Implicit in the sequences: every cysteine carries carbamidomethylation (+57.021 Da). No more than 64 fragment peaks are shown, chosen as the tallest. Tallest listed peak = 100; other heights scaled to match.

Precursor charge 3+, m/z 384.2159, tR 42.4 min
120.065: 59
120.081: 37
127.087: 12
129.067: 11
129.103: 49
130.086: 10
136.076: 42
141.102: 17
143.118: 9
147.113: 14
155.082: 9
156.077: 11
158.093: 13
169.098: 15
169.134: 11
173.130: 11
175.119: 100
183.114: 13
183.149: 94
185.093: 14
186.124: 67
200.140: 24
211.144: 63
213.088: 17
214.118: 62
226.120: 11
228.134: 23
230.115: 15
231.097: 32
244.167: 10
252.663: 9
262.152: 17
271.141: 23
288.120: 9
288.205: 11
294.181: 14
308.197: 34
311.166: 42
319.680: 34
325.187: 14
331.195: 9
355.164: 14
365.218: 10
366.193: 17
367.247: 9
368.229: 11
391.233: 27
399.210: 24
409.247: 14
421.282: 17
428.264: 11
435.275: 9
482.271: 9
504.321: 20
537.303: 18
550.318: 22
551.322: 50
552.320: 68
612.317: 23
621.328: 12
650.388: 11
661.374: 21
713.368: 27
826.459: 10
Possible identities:
* PLNLTNVHSR | 0.99
Modifications: none
Chemical formula: C49H83N17O15
Theoretical neutral mass: 1149.6255 Da
Matched intensity: 25%
Bonds covered: 7 of 9
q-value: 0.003
Measured neutral mass: 1149.626 Da
Termini: one end was not made by the enzyme
Residues whose order the peaks leave open: P1-L2, N6-V7
Matched peaks: 175.119 -> y1; 183.149 -> a2; 211.144 -> b2; 713.368 -> y6; 399.210 -> y3; 612.317 -> y5; 262.152 -> y2; 325.187 -> b3; 158.093 -> y1-NH3; 826.459 -> y7

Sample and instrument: Sampled organism(s): Sporothrix sp. enzyme=trypsin. Instrument used: Orbitrap Exploris 480. Fragmentation used: HCD.